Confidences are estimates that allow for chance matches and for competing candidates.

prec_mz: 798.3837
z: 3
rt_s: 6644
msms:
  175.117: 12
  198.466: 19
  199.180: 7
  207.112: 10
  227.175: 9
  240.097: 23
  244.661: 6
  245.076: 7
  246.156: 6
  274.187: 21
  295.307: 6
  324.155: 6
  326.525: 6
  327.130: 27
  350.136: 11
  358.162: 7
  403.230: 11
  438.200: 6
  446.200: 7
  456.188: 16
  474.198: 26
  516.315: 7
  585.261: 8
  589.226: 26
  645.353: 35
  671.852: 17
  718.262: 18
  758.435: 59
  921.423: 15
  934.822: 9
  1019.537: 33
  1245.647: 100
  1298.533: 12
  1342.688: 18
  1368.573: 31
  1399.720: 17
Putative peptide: [Gln->pyro-Glu]-QQSFDEIYGPPENFLEIEVR
Certainty: 99%
Alternatives: none found
Formula: C109H157N25O36
Theoretical neutral mass: 2392.1223 Da
Share of listed intensity explained: 78%
Backbone bonds with an ion: 15 of 19
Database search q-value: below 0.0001
Source protein: Sorting nexin-3 (SMACR_12098, A0A8S8ZN66)
Location: 9-28
Protein's organism: Sordaria macrospora
Measured neutral mass: 2392.129 Da
Residues the ladder does not order: Q1-Q2, I7-Y8, P11-E12, N13-F14
Marked peaks:
y(1): 175.12
b(2): 240.10
internal DE: 245.08
y(2): 274.19
internal PPE: 324.16
b(3): 327.13
internal SFD: 350.14
internal DEI: 358.16
y(3): 403.23
internal PPEN: 438.20
a(4): 446.20
b(4)-H2O: 456.19
b(4): 474.20
y(4): 516.32
b(5): 589.23
y(5): 645.35
y(11)++: 671.85
b(6): 718.26
y(6): 758.44
y(8): 1019.54
y(10): 1245.65
y(11): 1342.69
y(12): 1399.72

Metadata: Organism of origin: Sordaria macrospora. Sample conditions: strain: R19027 (wild type); genotype: wild type; genome: PRJNA391581; material: mycelium; time: 7 days; medium: BMM liquid medium; method: trypsin digestion, pH 8. Protease: trypsin.